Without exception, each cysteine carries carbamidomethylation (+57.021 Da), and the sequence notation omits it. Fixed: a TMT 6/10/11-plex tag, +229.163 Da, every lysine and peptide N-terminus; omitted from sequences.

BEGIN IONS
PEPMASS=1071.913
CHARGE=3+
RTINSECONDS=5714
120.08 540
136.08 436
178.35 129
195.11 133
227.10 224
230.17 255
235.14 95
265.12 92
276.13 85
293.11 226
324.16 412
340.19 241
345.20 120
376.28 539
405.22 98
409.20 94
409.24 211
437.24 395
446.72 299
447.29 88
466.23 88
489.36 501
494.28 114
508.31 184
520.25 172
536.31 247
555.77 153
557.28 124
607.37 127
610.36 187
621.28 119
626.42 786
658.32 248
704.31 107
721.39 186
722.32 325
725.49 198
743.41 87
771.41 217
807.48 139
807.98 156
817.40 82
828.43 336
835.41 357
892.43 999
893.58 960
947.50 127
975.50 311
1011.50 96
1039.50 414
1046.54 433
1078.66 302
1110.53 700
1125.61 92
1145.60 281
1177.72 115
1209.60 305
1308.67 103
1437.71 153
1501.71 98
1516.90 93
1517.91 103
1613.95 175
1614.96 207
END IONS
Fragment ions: 376.28 (y1 +K); 489.36 (y2 +L); 626.42 (y3 +H); 725.49 (y4 +V); 893.58 (y6 +PA); 447.29 (y6(2+)); 1078.66 (y8 +GQ); 1177.72 (y9 +V); 1516.90 (y12 +PEL); 1613.95 (y13 +P); 807.48 (y13(2+)); 345.20 (b1 +D); 621.28 (b3 +M[Oxidation]E); 722.32 (b4 +T); 835.41 (b5 +I); 892.43 (b6 +G); 1039.50 (b7 +F); 1110.53 (b8 +A); 1209.60 (b9 +V); 1501.71 (b11 +YE); 557.28 (b3-CH4SO); 658.32 (b4-CH4SO); 704.31 (b4-H2O); 771.41 (b5-CH4SO); 817.40 (b5-H2O); 828.43 (b6-CH4SO); 975.50 (b7-CH4SO); 1046.54 (b8-CH4SO); 1145.60 (b9-CH4SO); 1308.67 (b10-CH4SO); 1437.71 (b11-CH4SO); 1011.50 (a7); 195.11 (internal PP); 227.10 (internal PE); 265.12 (internal YE-CO); 276.13 (internal GFA); 293.11 (internal YE); 324.16 (internal PPE); 340.19 (internal PEL); 405.22 (internal PAVH); 437.24 (internal PPEL); 536.31 (internal PPELV); 120.08 (imm F); 136.08 (imm Y); 230.17 (whole tag); 807.98 (y13(2+) isotope); 1517.91 (y12 isotope); 1614.96 (y13 isotope)
Top hit: DM[Oxidation]ETIGFAVYEVPPELVGQPAVHLK
Confidence in the match: 99%
Theoretical neutral mass: 3212.7197 Da
Explained intensity: 85%
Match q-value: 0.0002
Organism: Homo sapiens
Stretches of unproven order: M2-E3, Y10-E11, P14-L16, G18-Q19, P20-A21

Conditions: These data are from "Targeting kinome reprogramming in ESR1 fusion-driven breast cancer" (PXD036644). The study's record names Homo sapiens and Mus musculus. Enzyme: trypsin. The fragmentation method was HCD, and the measurements were made on LTQ Orbitrap.